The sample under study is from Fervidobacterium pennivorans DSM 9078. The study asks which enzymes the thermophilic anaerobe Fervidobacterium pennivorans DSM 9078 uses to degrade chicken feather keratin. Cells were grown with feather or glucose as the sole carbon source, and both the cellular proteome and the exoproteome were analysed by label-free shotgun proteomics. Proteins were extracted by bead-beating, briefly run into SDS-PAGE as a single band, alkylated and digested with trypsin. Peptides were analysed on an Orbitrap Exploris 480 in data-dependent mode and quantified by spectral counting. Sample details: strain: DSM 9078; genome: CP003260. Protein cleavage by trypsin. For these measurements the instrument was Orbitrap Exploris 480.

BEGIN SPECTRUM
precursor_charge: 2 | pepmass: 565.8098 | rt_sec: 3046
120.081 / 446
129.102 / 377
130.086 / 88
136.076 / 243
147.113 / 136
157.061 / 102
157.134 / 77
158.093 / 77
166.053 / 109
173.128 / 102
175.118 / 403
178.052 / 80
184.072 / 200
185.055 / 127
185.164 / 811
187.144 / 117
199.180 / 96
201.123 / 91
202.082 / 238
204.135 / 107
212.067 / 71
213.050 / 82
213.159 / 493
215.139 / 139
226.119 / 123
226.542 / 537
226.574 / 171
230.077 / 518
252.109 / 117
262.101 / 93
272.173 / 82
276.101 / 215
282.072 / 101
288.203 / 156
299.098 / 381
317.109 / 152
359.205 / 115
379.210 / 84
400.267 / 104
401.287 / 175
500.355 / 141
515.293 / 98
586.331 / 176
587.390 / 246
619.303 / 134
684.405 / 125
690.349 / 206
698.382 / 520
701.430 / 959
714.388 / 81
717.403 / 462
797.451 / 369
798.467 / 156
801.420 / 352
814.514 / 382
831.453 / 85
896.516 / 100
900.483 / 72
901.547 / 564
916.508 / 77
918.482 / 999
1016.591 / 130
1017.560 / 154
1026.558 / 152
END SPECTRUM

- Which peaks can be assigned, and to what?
  175.118 → y1
288.203 → y2
401.287 → y3
500.355 → y4
587.390 → y5
701.430 → y6
814.514 → y7
901.547 → y8
230.077 → b2
317.109 → b3
158.093 → y1-17
684.405 → y6-17
212.067 → b2-18
213.050 → b2-17
299.098 → b3-18
202.082 → a2

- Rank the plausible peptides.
  NDSINSVIIR
Certainty: confident
Alternatives: none

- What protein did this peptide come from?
  Protein-export membrane protein SecF (secF, H9UE73), residues 233 to 242.